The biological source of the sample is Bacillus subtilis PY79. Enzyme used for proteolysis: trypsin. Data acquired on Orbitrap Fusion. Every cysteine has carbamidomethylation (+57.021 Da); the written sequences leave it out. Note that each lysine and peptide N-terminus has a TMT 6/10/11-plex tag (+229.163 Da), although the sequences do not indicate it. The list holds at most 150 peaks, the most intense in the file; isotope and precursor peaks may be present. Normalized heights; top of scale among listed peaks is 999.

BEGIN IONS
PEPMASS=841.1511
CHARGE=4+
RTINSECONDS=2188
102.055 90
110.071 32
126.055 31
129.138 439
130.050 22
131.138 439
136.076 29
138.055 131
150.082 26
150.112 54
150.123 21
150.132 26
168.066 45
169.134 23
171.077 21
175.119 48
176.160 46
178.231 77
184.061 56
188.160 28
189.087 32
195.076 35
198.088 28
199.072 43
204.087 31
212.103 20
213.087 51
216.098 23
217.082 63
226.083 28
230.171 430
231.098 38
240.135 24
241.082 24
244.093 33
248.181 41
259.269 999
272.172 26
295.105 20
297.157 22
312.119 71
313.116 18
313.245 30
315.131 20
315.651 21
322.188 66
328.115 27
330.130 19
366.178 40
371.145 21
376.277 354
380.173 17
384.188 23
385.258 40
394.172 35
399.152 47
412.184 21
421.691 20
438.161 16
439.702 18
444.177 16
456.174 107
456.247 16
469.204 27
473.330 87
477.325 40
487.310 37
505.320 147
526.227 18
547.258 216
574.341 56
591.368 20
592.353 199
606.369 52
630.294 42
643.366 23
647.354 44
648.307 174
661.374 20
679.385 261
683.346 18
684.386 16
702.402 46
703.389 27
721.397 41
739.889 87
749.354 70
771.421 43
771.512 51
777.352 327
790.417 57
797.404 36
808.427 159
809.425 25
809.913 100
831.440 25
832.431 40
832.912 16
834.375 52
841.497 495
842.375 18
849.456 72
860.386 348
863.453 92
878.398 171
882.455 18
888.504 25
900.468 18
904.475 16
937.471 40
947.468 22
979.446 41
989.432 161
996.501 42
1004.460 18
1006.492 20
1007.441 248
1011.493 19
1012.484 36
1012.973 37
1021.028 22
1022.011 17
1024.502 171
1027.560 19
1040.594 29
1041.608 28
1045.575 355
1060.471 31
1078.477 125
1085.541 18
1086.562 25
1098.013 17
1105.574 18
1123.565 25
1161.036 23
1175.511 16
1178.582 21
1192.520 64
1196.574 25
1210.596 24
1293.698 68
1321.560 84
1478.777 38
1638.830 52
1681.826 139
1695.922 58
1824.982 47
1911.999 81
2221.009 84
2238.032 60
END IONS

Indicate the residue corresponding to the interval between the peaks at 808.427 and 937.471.
Here the gap is 129.044, a match for glutamate (E) with its residue mass of 129.043.

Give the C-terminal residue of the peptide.
The residue is lysine (K).

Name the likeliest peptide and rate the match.
SDDTETEANEESEKQSVSEESSEK, probability 0.99

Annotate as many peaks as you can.
- 376.277: y1
- 505.320: y2
- 592.353: y3
- 679.385: y4
- 808.427: y5
- 937.471: y6
- 1024.502: y7
- 1123.565: y8
- 1210.596: y9
- 1695.922: y11
- 1911.999: y13
- 1021.028: y14 2+
- 1085.541: y15 2+
- 547.258: b3
- 648.307: b4
- 777.352: b5
- 878.398: b6
- 1007.441: b7
- 1078.477: b8
- 1192.520: b9
- 1321.560: b10
- 1012.484: b14 2+
- 487.310: y2-H2O
- 574.341: y3-H2O
- 661.374: y4-H2O
- 790.417: y5-H2O
- 1006.492: y7-H2O
- 904.475: y12-NH3 2+
- 630.294: b4-H2O
- 860.386: b6-H2O
- 989.432: b7-H2O
- 1060.471: b8-H2O
- 2221.009: b16-H2O
- 1161.036: b17-NH3 2+
- 749.354: a5
- 979.446: a7
- 189.087: int. DT-CO
- 198.088: int. QS-H2O
- 199.072: int. DT-H2O
- 213.087: int. TE-H2O
- 216.098: int. QS
- 217.082: int. DT
- 226.083: int. NE-H2O
- 231.098: int. TE
- 244.093: int. NE
- 315.131: int. EAN
- 444.177: int. EANE
- 702.402: int. SEKQ
- 703.389: int. ESEK
- 102.055: imm(E)
- 230.171: cleaved tag
- 129.138: reporter ion
- 131.138: reporter ion
- 809.425: y5 isotope

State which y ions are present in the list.
y1, y2, y3, y4, y5, y6, y7, y8, y9, y11, y13, y14 and y15.

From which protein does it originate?
Uncharacterized protein YqfQ (yqfQ, P54474), residues 160 to 183.